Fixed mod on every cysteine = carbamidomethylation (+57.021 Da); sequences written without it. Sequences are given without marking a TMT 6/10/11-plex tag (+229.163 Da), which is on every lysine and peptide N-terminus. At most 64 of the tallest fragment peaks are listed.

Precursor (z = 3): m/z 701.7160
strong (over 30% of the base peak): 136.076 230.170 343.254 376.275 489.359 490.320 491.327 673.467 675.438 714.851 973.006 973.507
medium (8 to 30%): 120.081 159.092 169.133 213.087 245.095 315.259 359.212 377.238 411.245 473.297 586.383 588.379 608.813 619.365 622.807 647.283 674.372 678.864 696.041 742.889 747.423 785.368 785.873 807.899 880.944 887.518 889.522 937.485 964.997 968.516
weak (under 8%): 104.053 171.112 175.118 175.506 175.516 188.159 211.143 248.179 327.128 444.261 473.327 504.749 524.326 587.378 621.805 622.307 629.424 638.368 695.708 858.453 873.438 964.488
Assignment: unidentified
Precursor neutral mass: 2102.126 Da

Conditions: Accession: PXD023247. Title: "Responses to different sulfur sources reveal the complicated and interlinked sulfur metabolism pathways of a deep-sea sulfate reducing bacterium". The sample was taken from Oceanidesulfovibrio marinus. Conditions of this sample: run type: fraction series; strain: CS1; material: cells. The peptides result from digestion with trypsin. Spectra were acquired by HCD fragmentation; the instrument was Q Exactive Plus.